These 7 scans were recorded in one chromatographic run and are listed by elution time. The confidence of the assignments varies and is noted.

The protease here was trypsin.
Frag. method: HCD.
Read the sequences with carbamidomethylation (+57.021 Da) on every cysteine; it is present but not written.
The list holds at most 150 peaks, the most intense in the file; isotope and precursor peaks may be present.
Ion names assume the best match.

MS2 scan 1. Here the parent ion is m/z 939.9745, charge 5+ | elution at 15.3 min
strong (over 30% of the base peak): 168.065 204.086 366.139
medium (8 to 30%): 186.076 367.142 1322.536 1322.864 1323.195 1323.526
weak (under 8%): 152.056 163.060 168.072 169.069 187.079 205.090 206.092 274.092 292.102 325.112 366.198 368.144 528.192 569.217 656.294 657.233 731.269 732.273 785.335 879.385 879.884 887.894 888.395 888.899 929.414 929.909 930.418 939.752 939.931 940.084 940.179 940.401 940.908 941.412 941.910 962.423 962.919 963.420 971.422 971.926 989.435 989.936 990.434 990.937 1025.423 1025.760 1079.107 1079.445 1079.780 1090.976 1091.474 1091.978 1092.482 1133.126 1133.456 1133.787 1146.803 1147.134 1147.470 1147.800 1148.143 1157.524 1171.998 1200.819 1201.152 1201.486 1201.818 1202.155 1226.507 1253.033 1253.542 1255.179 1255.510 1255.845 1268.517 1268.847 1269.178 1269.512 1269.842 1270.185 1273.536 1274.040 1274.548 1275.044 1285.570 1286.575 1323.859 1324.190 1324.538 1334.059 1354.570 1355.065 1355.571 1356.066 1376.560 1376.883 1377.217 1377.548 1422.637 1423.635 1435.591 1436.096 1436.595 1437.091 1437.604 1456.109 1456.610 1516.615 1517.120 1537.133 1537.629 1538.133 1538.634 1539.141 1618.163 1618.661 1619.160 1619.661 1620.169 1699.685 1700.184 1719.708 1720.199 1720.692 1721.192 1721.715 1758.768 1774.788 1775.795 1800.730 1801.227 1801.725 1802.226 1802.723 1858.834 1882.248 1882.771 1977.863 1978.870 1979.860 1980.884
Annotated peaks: y5+ = 656.29 | y6+ +E = 785.34 | y11+ = 1285.57 | y12+ +H = 1422.64 | HexNAc-2H2O oxonium = 168.07 | HexNAc-H2O oxonium = 186.08 | HexNAc oxonium = 204.09 | NeuAc-H2O oxonium = 274.09 | NeuAc oxonium = 292.10 | HexHexNAc oxonium = 366.14 | Hex2HexNAc oxonium = 528.19 | HexHexNAcNeuAc oxonium = 657.23 | Y0++ = 887.89 | Y1++ = 989.44 | Y2++ = 1090.98 | Y3++ = 1172.00 | Y4++ = 1253.03 | Y0+ = 1774.79 | Y1+ = 1977.86 | HexNAc-2H2O oxonium isotope = 169.07 | HexNAc-H2O oxonium isotope = 187.08 | HexNAc oxonium isotope = 205.09 | HexNAc oxonium 2nd isotope = 206.09 | HexHexNAc oxonium isotope = 367.14 | HexHexNAc oxonium 2nd isotope = 368.14 | Y0++ isotope = 888.40 | Y0++ 2nd isotope = 888.90 | Y1++ isotope = 989.94 | Y1++ 2nd isotope = 990.43 | Y1++ 3rd isotope = 990.94 | Y2++ isotope = 1091.47 | Y2++ 2nd isotope = 1091.98 | Y2++ 3rd isotope = 1092.48 | Y4++ isotope = 1253.54 | y11+ isotope = 1286.58 | y12+ isotope = 1423.64 | Y0+ isotope = 1775.80 | Y1+ isotope = 1978.87 | Y1+ 2nd isotope = 1979.86
Suggested sequence: NHTHGACLVECPSHR, glycosylated (about 2920 Da of glycan, composition uncertain), taking the precursor as the M+1 isotope peak 90%
Neutral mass: 4694.836 Da

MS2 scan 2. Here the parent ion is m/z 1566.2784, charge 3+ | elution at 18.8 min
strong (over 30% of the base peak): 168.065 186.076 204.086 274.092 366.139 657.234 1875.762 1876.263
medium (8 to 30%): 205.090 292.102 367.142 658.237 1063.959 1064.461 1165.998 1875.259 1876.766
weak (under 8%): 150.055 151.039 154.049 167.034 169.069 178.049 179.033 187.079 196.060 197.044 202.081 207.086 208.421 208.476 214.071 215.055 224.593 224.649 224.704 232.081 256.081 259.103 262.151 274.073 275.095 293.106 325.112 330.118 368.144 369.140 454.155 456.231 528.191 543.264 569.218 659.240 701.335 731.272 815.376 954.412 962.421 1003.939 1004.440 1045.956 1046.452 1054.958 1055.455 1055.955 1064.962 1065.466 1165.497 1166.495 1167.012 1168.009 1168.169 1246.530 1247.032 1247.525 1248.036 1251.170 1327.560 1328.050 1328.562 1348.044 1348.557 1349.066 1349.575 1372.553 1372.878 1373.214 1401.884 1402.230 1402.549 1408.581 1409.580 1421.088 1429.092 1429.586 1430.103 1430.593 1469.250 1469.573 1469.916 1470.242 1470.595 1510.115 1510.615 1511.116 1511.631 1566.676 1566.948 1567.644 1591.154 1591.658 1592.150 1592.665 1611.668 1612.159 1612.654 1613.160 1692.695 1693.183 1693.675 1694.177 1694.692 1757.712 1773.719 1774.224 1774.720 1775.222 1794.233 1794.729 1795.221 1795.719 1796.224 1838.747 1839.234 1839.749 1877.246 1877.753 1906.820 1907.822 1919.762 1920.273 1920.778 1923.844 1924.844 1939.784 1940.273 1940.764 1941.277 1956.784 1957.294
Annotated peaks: y4+ = 456.23 | y5+ +S = 543.26 | y8+ +NSA = 815.38 | b2+ +NS = 202.08 | b3+ +G = 259.10 | y13-NH3+ = 1372.55 | HexNAc-2H2O oxonium = 168.07 | HexNAc-H2O oxonium = 186.08 | HexNAc oxonium = 204.09 | NeuAc-H2O oxonium = 274.09 | NeuAc oxonium = 292.10 | HexHexNAc oxonium = 366.14 | Hex2HexNAc oxonium = 528.19 | HexHexNAcNeuAc oxonium = 657.23 | Y0++ = 962.42 | Y1++ = 1063.96 | Y2++ = 1165.50 | Y3++ = 1246.53 | Y4++ = 1327.56 | Y5++ = 1408.58 | Y0+ = 1923.84 | HexNAc-2H2O oxonium isotope = 169.07 | HexNAc-H2O oxonium isotope = 187.08 | HexNAc oxonium isotope = 205.09 | NeuAc-H2O oxonium isotope = 275.10 | NeuAc oxonium isotope = 293.11 | HexHexNAc oxonium isotope = 367.14 | HexHexNAc oxonium 2nd isotope = 368.14 | HexHexNAcNeuAc oxonium isotope = 658.24 | HexHexNAcNeuAc oxonium 2nd isotope = 659.24 | Y1++ isotope = 1064.46 | Y1++ 2nd isotope = 1064.96 | Y1++ 3rd isotope = 1065.47 | Y2++ isotope = 1166.00 | Y2++ 2nd isotope = 1166.50 | Y3++ isotope = 1247.03 | Y3++ 2nd isotope = 1247.53 | Y3++ 3rd isotope = 1248.04 | Y4++ isotope = 1328.05 | Y4++ 2nd isotope = 1328.56 | Y0+ isotope = 1924.84
Suggested sequence: NSGLYTCQAN[+2772.9840]NSASGHSR 90%
Explained intensity: 62%; Neutral mass: 4695.813 Da

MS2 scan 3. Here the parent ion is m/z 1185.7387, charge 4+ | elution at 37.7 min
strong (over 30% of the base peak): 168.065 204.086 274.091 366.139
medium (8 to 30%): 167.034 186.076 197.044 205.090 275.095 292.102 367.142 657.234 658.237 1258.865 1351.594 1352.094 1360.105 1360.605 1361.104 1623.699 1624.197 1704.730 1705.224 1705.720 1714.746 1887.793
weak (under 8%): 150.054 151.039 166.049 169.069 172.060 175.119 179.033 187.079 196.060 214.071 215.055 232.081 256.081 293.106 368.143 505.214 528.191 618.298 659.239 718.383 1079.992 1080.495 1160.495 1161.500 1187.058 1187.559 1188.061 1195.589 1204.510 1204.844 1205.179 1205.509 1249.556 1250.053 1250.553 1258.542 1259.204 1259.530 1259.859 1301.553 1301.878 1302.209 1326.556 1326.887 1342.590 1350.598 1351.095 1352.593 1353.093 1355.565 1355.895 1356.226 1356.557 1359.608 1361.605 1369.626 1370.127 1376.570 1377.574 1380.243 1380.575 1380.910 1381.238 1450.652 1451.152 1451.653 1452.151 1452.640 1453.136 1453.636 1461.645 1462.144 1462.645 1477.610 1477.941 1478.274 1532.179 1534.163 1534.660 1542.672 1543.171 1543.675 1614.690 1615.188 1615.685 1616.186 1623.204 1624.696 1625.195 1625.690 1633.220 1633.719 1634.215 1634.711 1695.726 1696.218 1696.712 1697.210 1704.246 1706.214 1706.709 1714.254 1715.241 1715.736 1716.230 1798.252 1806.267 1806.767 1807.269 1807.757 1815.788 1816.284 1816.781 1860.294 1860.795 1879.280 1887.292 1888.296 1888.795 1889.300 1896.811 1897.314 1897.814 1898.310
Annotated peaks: y1+ +R = 175.12 | y7+ = 718.38 | y11+ = 1195.59 | HexNAc-2H2O oxonium = 168.07 | HexNAc-H2O oxonium = 186.08 | HexNAc oxonium = 204.09 | NeuAc-H2O oxonium = 274.09 | NeuAc oxonium = 292.10 | HexHexNAc oxonium = 366.14 | Hex2HexNAc oxonium = 528.19 | HexHexNAcNeuAc oxonium = 657.23 | Y3++ = 1369.63 | Y4++ = 1450.65 | HexNAc-2H2O oxonium isotope = 169.07 | HexNAc-H2O oxonium isotope = 187.08 | HexNAc oxonium isotope = 205.09 | NeuAc-H2O oxonium isotope = 275.10 | NeuAc oxonium isotope = 293.11 | HexHexNAc oxonium isotope = 367.14 | HexHexNAc oxonium 2nd isotope = 368.14 | HexHexNAcNeuAc oxonium isotope = 658.24 | HexHexNAcNeuAc oxonium 2nd isotope = 659.24 | Y3++ isotope = 1370.13 | Y4++ isotope = 1451.15 | Y4++ 2nd isotope = 1451.65 | Y4++ 3rd isotope = 1452.15
Suggested sequence: ITPNNN[+2569.9046]GTYACFVSNLATGR 90%
Explained intensity: 48%; Neutral mass: 4738.926 Da

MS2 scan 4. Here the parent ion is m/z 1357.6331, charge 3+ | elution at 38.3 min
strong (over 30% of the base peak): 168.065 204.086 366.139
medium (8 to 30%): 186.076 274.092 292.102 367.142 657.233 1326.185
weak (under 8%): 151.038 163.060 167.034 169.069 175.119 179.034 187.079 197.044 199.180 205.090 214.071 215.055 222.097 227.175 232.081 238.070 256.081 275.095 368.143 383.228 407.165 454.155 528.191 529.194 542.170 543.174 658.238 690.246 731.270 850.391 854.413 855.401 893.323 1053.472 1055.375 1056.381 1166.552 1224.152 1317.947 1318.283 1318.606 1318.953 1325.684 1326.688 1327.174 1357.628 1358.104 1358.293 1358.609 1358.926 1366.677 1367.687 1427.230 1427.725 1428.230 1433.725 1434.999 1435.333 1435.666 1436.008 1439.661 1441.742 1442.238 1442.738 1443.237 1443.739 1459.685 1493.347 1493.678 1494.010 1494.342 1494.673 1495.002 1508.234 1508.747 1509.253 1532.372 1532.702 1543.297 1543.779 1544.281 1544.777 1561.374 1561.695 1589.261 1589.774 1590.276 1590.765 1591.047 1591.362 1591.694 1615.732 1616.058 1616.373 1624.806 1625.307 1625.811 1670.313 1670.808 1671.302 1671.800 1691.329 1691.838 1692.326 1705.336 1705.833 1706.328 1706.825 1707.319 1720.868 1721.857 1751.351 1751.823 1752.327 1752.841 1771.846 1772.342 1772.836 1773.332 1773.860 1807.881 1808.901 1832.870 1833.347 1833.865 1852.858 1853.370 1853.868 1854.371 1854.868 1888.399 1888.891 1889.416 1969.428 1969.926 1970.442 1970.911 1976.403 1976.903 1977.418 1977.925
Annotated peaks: none
Suggested sequence: no confident match
Neutral mass: 4069.877 Da

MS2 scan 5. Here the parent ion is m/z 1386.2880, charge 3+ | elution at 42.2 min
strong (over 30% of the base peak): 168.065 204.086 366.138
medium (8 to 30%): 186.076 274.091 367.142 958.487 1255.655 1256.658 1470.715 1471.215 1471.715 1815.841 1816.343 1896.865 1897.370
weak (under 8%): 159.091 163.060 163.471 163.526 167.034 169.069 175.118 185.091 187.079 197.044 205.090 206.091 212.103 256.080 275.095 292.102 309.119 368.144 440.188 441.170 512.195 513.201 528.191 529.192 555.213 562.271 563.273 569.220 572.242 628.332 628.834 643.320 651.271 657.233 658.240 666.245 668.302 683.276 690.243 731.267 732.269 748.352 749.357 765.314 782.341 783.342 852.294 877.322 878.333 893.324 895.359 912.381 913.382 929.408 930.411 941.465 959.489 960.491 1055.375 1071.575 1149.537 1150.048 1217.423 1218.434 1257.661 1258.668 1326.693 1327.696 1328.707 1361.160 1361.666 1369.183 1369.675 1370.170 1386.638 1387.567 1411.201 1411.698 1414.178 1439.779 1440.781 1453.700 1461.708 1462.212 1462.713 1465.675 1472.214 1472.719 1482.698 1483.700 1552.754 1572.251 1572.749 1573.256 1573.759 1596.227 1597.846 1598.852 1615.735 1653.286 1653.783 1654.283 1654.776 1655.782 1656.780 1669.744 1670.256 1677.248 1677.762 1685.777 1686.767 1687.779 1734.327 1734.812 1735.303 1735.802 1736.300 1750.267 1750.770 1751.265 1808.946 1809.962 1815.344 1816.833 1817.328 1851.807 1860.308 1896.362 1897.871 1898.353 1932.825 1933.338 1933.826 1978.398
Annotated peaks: y1+ +R = 175.12 | y5+ = 562.27 | y6+ +W = 748.35 | y8+ +PI = 958.49 | y11+ +PSI = 1255.66 | y11++ = 628.33 | y12+ +A = 1326.69 | y13+ +L = 1439.78 | y17+ = 1808.95 | b2+ +NP = 212.10 | b5+ +NND = 555.21 | b6+ +Q = 683.28 | b7+ +V = 782.34 | b8+ +F = 929.41 | b14+ = 1482.70 | b6-NH3+ = 666.25 | b7-NH3+ = 765.31 | b8-NH3+ = 912.38 | HexNAc-2H2O oxonium = 168.07 | HexNAc-H2O oxonium = 186.08 | HexNAc oxonium = 204.09 | HexHexNAc oxonium = 366.14 | Hex2HexNAc oxonium = 528.19 | Y1++ = 1470.72 | Y2++ = 1572.25 | Y3++ = 1653.29 | Y5++ = 1815.34 | internal PS = 185.09 | internal PNND = 441.17 | internal PNNDQV = 668.30 | HexNAc-2H2O oxonium isotope = 169.07 | HexNAc-H2O oxonium isotope = 187.08 | HexNAc oxonium isotope = 205.09 | HexNAc oxonium 2nd isotope = 206.09 | HexHexNAc oxonium isotope = 367.14 | HexHexNAc oxonium 2nd isotope = 368.14 | Hex2HexNAc oxonium isotope = 529.19 | y5+ isotope = 563.27 | y11++ isotope = 628.83 | y6+ isotope = 749.36 | b7+ isotope = 783.34 | b8-NH3+ isotope = 913.38 | b8+ isotope = 930.41 | y8+ isotope = 959.49 | y8+ 2nd isotope = 960.49 | y11+ isotope = 1256.66 | y11+ 2nd isotope = 1257.66 | y11+ 3rd isotope = 1258.67 | y12+ isotope = 1327.70 | y12+ 2nd isotope = 1328.71 | y13+ isotope = 1440.78 | Y1++ isotope = 1471.22 | Y1++ 2nd isotope = 1471.72 | Y1++ 3rd isotope = 1472.21 | b14+ isotope = 1483.70 | Y2++ isotope = 1572.75 | Y2++ 2nd isotope = 1573.26 | Y2++ 3rd isotope = 1573.76 | Y3++ isotope = 1653.78 | Y3++ 2nd isotope = 1654.28 | Y3++ 3rd isotope = 1654.78 | y17+ isotope = 1809.96 | Y5++ isotope = 1815.84 | Y5++ 2nd isotope = 1816.34 | Y5++ 3rd isotope = 1816.83
Suggested sequence: NPNNDQVFPNGTLAPSIPIWGGSWR with an N-glycan of about 1420 Da, composition not settled 90%
Neutral mass: 4155.842 Da

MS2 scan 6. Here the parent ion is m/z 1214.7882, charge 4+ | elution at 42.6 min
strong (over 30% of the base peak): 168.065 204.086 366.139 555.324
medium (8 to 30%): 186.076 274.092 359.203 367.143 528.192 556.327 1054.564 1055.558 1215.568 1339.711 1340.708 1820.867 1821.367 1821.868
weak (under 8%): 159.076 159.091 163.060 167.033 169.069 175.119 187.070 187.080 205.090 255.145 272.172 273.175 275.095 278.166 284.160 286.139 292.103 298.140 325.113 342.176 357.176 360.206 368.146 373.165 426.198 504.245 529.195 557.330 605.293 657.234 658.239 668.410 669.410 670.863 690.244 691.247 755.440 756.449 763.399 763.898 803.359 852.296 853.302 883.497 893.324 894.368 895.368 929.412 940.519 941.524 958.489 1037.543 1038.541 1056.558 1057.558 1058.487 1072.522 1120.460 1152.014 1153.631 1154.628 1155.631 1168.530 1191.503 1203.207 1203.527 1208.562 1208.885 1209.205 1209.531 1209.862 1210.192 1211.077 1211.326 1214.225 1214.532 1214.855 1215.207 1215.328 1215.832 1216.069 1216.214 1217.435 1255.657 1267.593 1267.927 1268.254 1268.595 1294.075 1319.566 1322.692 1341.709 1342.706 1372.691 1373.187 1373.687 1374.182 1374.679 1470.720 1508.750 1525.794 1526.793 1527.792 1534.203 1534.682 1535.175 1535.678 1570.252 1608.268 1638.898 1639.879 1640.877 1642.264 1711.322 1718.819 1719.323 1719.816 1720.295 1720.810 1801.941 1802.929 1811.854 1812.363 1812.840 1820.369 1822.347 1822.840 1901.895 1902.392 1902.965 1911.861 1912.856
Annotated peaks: y1+ +R = 175.12 | y2+ +P = 272.17 | y3+ +S = 359.20 | y5+ +PV = 555.32 | y5++ = 278.17 | y6+ +L = 668.41 | y7+ +S = 755.44 | y8+ +Q = 883.50 | y9+ +G = 940.52 | y10+ +N = 1054.56 | y11+ +V = 1153.63 | y12+ +W = 1339.71 | y13+ +W = 1525.79 | y13++ = 763.40 | y15+ +YL = 1801.94 | y16+ +T = 1902.97 | b2+ +DA = 187.07 | b3+ +V = 286.14 | b4+ +A = 357.18 | b5+ +F = 504.25 | b6+ +T = 605.29 | b8+ +CE = 894.37 | b11+ +PEA = 1191.50 | b12+ +Q = 1319.57 | b17+ = 1911.86 | y2-NH3+ = 255.15 | y3-NH3+ = 342.18 | y10-NH3+ = 1037.54 | y12-NH3+ = 1322.69 | y13-NH3+ = 1508.75 | HexNAc-2H2O oxonium = 168.07 | HexNAc-H2O oxonium = 186.08 | HexNAc oxonium = 204.09 | HexHexNAc oxonium = 366.14 | Hex2HexNAc oxonium = 528.19 | Y0++ = 1718.82 | Y1++ = 1820.37 | internal PVS = 284.16 | internal PEA = 298.14 | internal WW = 373.17 | internal PEAQ = 426.20 | imm(W) = 159.09 | HexNAc-2H2O oxonium isotope = 169.07 | HexNAc-H2O oxonium isotope = 187.08 | HexNAc oxonium isotope = 205.09 | y2+ isotope = 273.18 | y3+ isotope = 360.21 | HexHexNAc oxonium isotope = 367.14 | HexHexNAc oxonium 2nd isotope = 368.15 | Hex2HexNAc oxonium isotope = 529.20 | y5+ isotope = 556.33 | y5+ 2nd isotope = 557.33 | y6+ isotope = 669.41 | y7+ isotope = 756.45 | y13++ isotope = 763.90 | b8+ isotope = 895.37 | y9+ isotope = 941.52 | y10-NH3+ isotope = 1038.54 | y10+ isotope = 1055.56 | y10+ 2nd isotope = 1056.56 | y10+ 3rd isotope = 1057.56 | y11+ isotope = 1154.63 | y11+ 2nd isotope = 1155.63 | y12+ isotope = 1340.71 | y12+ 2nd isotope = 1341.71 | y12+ 3rd isotope = 1342.71 | y13+ isotope = 1526.79 | y13+ 2nd isotope = 1527.79 | Y0++ isotope = 1719.32 | Y0++ 2nd isotope = 1719.82 | y15+ isotope = 1802.93 | Y1++ isotope = 1820.87 | Y1++ 2nd isotope = 1821.37 | Y1++ 3rd isotope = 1821.87 | b17+ isotope = 1912.86
Suggested sequence: DAVAFTCEPEAQNTTYLWWVNGQSLPVSPR with an N-glycan of about 1420 Da, composition not settled 90%
Neutral mass: 4855.124 Da

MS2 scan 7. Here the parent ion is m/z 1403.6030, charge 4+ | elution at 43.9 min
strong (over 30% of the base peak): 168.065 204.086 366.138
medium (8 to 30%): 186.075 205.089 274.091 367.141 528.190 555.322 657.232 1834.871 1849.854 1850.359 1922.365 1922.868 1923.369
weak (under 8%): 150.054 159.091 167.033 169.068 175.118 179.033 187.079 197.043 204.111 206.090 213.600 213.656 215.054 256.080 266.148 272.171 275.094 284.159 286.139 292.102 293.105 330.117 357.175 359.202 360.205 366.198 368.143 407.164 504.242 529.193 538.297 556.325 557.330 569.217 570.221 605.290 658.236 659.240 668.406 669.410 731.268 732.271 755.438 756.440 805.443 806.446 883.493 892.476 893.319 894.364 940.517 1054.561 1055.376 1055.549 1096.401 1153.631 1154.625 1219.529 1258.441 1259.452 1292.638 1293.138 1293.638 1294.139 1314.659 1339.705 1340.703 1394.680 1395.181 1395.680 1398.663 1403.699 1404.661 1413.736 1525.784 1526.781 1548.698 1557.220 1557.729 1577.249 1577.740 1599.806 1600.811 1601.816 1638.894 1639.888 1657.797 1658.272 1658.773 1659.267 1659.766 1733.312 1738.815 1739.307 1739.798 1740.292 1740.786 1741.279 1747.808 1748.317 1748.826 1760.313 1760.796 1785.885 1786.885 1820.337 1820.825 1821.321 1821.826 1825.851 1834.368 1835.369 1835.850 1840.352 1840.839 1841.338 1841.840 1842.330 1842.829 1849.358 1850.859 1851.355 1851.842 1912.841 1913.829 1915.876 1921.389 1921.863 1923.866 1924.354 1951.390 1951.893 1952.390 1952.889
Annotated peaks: none
Suggested sequence: unidentified
Neutral mass: 5610.383 Da